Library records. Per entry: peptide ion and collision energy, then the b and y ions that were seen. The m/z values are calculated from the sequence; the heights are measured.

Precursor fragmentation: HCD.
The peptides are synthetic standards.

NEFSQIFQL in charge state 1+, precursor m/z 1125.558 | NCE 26
244.09 18 b2
260.16 8 y2
391.16 37 b3
407.23 8 y3
478.19 15 b4
520.31 5 y4
606.25 50 b5
648.37 7 y5
719.34 100 b6
735.40 4 y6
866.40 31 b7
882.47 3 y7
994.46 17 b8

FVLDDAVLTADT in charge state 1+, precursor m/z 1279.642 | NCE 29
235.09 3 y2
247.14 22 b2
360.23 12 b3
407.18 7 y4
475.26 24 b4
520.26 11 y5
590.28 21 b5
619.33 6 y6
661.32 100 b6
760.39 66 b7
873.47 18 b8
974.52 7 b9
1045.56 4 b10
1160.58 3 b11

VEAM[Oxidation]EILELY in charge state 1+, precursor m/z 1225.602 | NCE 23
447.19 9 b4
576.23 31 b5
689.32 96 b6
779.42 3 y6
802.40 70 b7
931.44 100 b8
1044.53 68 b9

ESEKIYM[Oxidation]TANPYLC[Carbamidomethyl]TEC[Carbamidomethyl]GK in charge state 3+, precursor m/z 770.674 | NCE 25
147.11 2 y1
204.13 5 y2
217.08 2 b2
346.12 1 b3
364.16 11 y3
377.65 3 y6++
434.19 2 y7++
449.20 5 b7++
474.22 2 b4
493.21 7 y4
499.73 10 b8++
515.72 2 y8++
535.25 4 b9++
564.25 100 y9++
587.30 8 b5
592.27 10 b10++
594.26 16 y5
621.27 18 y10++
640.79 4 b11++
722.33 3 b12++
750.37 6 b6
754.29 62 y6
867.37 65 y7
897.40 9 b7
998.45 8 b8
1030.43 26 y8
1069.49 13 b9
1127.49 99 y9
1183.53 38 b10
1241.53 38 y10
1312.57 2 y11
1413.61 2 y12
1443.65 1 b12

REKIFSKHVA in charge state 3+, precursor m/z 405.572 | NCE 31
189.12 16 y2
207.63 2 b3++
264.17 27 b4++
286.15 14 b2
326.18 29 y3
337.70 4 b5++
344.69 5 y6++
414.25 100 b3
445.27 19 b7++
454.28 8 y4
513.80 21 b8++
527.33 18 b4
541.31 25 y5
674.40 5 b5
688.38 19 y6
761.43 7 b6
889.53 28 b7

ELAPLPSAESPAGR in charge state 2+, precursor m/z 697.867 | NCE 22
243.13 11 b2
314.17 16 b3
400.23 3 y4
411.22 3 b4
436.22 27 y9++
487.26 4 y5
492.76 1 y10++
524.31 15 b5
541.29 100 y11++
576.80 40 y12++
616.30 3 y6
633.35 1 y13++
687.34 4 y7
708.39 1 b7
774.37 3 y8
871.43 76 y9
908.47 1 b9
984.51 3 y10
995.50 1 b10
1081.56 41 y11
1152.60 5 y12

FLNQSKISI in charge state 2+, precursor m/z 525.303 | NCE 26
132.10 23 y1
219.13 48 y2
261.16 50 b2
332.22 3 y3
375.20 12 b3
395.23 20 y7++
416.24 3 b7++
451.77 8 y8++
459.76 10 b8++
460.31 6 y4
503.26 7 b4
547.34 27 y5
590.29 4 b5
675.40 19 y6
718.39 12 b6
789.45 100 y7
831.47 35 b7
918.50 15 b8

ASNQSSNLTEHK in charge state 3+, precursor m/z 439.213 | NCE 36
147.11 25 y1
159.08 32 b2
257.63 4 y4++
273.12 4 b3
284.17 100 y2
371.20 5 y6++
401.18 5 b4
413.21 25 y3
414.71 4 y7++
458.23 5 y8++
488.21 4 b5
514.26 91 y4
627.35 33 y5
741.39 20 y6
828.42 27 y7
915.45 32 y8
1043.51 4 y9

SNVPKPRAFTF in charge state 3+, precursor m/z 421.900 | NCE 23
166.09 69 y1
202.08 100 b2
267.13 8 y2
301.15 21 b3
369.70 1 y6++
390.23 1 b7++
398.20 1 b4
425.75 1 b8++
433.75 5 y7++
482.27 72 y8++
499.28 15 b9++
531.81 41 y9++
549.81 48 b10++
588.83 9 y10++
641.34 1 y5
738.39 40 y6
866.49 5 y7
963.54 6 y8
997.56 1 b9

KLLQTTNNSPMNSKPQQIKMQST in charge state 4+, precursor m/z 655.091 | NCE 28
120.07 9 y1
242.19 2 b2
355.27 3 b3
457.26 10 b8++
483.33 4 b4
500.77 25 b9++
519.94 6 b14+++
539.94 49 y14+++
568.95 5 y15+++
594.29 4 y5
638.34 4 y11++
695.36 24 y12++
760.88 13 y13++
779.41 18 b14++
799.47 7 b7
809.41 100 y14++
852.92 6 y15++
913.51 10 b8
1000.54 10 b9
1060.55 7 y9

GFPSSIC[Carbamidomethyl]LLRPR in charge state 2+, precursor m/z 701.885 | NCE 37
175.12 13 y1
205.10 6 b2
272.17 22 y2
302.15 2 b3
389.18 1 b4
407.74 2 y6++
428.27 4 y3
464.28 4 y7++
476.21 1 b5
507.80 7 y8++
541.36 5 y4
551.31 4 y9++
599.84 100 y10++
654.44 5 y5
673.37 6 y11++
814.47 11 y6
1014.59 5 y8
1101.62 7 y9
1131.60 3 b10
1198.67 7 y10
1228.65 2 b11

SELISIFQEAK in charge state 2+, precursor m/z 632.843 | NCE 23
147.11 4 y1
217.08 60 b2
218.15 5 y2
330.17 100 b3
347.19 5 y3
411.72 1 y7++
443.25 33 b4
468.26 3 y8++
475.25 8 y4
524.81 20 y9++
530.28 8 b5
589.33 1 y10++
622.32 30 y5
643.37 3 b6
735.40 15 y6
790.43 1 b7
822.44 96 y7
918.49 1 b8
935.52 34 y8
1047.54 1 b9
1048.60 20 y9
1118.57 1 b10
1177.65 1 y10

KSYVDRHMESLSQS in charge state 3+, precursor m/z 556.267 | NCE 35
106.05 65 y1
216.13 6 b2
234.11 8 y2
443.73 6 b7++
509.25 11 b8++
573.77 51 b9++
593.29 7 b5
617.29 100 b10++
644.80 5 y11++
673.83 63 b11++
717.35 39 b12++
781.38 7 b13++
886.45 5 b7

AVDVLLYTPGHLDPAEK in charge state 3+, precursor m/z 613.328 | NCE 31
147.11 60 y1
171.11 72 b2
276.16 13 y2
286.14 100 b3
385.21 27 b4
405.21 11 y7++
444.25 91 y4
482.25 79 y9++
498.29 8 b5
532.77 41 y10++
559.27 18 y5
614.30 36 y11++
640.36 16 b12++
670.85 19 y12++
672.36 15 y6
727.39 32 y13++
746.40 9 b14++
809.42 11 y7
834.44 11 y15++
963.49 74 y9
1029.56 9 b10
1064.54 21 y10
1227.60 23 y11